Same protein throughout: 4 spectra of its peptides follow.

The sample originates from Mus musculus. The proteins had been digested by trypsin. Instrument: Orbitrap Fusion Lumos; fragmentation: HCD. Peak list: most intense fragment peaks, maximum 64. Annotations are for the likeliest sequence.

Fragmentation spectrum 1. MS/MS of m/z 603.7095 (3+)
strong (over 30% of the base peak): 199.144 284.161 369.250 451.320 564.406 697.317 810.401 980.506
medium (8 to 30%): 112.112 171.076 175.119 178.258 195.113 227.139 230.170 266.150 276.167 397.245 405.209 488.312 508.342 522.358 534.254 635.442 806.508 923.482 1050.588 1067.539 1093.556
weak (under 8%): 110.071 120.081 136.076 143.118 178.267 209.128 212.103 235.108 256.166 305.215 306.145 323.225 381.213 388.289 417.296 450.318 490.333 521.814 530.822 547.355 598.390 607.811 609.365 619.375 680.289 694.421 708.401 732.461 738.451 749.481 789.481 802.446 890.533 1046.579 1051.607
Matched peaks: 451.32: y1 +K(tmtpro); 564.41: y2 +L; 635.44: y3 +A; 749.48: y4 +N; 806.51: y5 +G; 490.33: b2 +GK(tmtpro); 619.38: b3 +E; 732.46: b4 +L; 890.53: b6 +TG; 530.82: b8++ +LG; 789.48: y5-NH3; 521.81: b8-H2O++; 305.22: intact tag
Top candidate: GK(tmtpro)ELTGLGNALK(tmtpro)
Est. probability: 99%

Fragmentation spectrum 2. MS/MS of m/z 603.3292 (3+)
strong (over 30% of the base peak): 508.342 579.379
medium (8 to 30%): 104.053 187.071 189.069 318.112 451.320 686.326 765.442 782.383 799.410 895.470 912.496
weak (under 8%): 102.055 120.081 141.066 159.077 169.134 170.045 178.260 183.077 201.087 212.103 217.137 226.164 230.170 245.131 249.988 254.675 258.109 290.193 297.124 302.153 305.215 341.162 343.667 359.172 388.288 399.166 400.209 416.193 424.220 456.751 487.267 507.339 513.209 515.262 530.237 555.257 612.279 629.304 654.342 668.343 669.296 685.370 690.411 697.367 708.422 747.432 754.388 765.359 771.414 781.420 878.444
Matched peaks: 451.32: y1 +K(tmtpro); 226.16: y1++; 508.34: y2 +G; 254.68: y2++; 579.38: y3 +A; 290.19: y3++; 708.42: y4 +E; 765.44: y5 +G; 212.10: b2 +NP; 359.17: b3 +F; 416.19: b4 +G; 530.24: b5 +N; 629.30: b6 +V; 686.33: b7 +G; 799.41: b8 +L; 912.50: b9 +L; 690.41: y4-H2O; 747.43: y5-H2O; 341.16: b3-H2O; 399.17: b4-NH3; 513.21: b5-NH3; 612.28: b6-NH3; 669.30: b7-NH3; 782.38: b8-NH3; 895.47: b9-NH3; 771.41: a8; 159.08: internal-GE-CO; 183.08: internal-EA-H2O; 187.07: internal-GE; 189.07: internal-MG; 201.09: internal-EA; 217.14: internal-LM-CO; 245.13: internal-LM; 258.11: internal-GEA; 302.15: internal-PFG; 318.11: internal-MGE; 515.26: internal-PFGNV; 102.06: immonium E; 104.05: immonium M; 120.08: immonium F; 305.22: intact tag
Top candidate: NPFGNVGLLMGEAGK(tmtpro)
Est. probability: 99%

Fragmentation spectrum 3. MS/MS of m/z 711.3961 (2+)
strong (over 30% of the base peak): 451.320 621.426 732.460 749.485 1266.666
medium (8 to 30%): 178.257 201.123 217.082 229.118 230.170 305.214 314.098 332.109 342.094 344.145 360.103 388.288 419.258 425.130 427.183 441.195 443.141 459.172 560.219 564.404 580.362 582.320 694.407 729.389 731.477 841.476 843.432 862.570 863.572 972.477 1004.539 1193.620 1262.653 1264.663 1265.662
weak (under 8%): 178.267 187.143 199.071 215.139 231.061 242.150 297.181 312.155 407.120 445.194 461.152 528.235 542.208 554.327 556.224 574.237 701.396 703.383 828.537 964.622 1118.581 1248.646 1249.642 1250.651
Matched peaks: 451.32: y1 +K(tmtpro); 564.40: y2 +L; 621.43: y3 +G; 749.49: y4 +Q; 862.57: y5 +L; 229.12: b2 +VE; 344.15: b3 +D; 459.17: b4 +D; 560.22: b5 +T; 731.48: y4-H2O; 732.46: y4-NH3; 542.21: b5-H2O; 201.12: a2; 187.14: internal-TL-CO; 199.07: internal-DT-H2O; 215.14: internal-TL; 217.08: internal-DT; 231.06: internal-DD; 242.15: internal-LQ; 314.10: internal-DDT-H2O; 332.11: internal-DDT; 342.09: internal-EDD-H2O; 360.10: internal-EDD; 445.19: internal-DDTL; 461.15: internal-EDDT; 305.21: intact tag
Top candidate: VEDDTLQGLK(tmtpro)
Est. probability: 99%

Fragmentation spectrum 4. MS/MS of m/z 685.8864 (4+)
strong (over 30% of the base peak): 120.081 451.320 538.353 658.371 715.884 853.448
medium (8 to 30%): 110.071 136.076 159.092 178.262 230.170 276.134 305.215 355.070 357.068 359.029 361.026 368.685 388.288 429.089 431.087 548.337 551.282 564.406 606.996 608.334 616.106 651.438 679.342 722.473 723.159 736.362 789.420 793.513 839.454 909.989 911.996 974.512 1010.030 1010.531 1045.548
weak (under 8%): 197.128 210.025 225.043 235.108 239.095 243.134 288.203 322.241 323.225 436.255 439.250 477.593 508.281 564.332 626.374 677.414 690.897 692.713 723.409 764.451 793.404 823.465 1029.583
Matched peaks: 451.32: y1 +K(tmtpro); 538.35: y2 +S; 651.44: y3 +I; 722.47: y4 +A; 793.51: y5 +A; 436.26: b1 +(tmtpro)-M; 551.28: b2 +D; 679.34: b3 +Q; 736.36: b4 +G; 658.37: b6++ +FK(tmtpro); 715.88: b7++ +D; 789.42: b8++ +F; 853.45: b9++ +Q; 909.99: b10++ +I; 974.51: b11++ +E; 1010.03: b12++ +A; 1045.55: b13++ +A; 243.13: internal-IE; 276.13: internal-FQ; 548.34: internal-K(tmtpro)D; 823.47: internal-K(tmtpro)DFQ; 120.08: immonium F; 305.22: intact tag; 1010.53: b12++ isotope
Top candidate: (tmtpro)-MDQGFK(tmtpro)DFQIEAAISK(tmtpro)
Est. probability: 99%

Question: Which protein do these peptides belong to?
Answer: Very long-chain specific acyl-CoA dehydrogenase, mitochondrial (Acadvl, P50544).

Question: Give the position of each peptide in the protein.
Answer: VEDDTLQGLK (129-138), MDQGFKDFQIEAAISK (405-420), GKELTGLGNALK (482-493), NPFGNVGLLMGEAGK (494-508).

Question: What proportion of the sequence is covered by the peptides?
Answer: Residue count: 53 covered of 656 total (8%).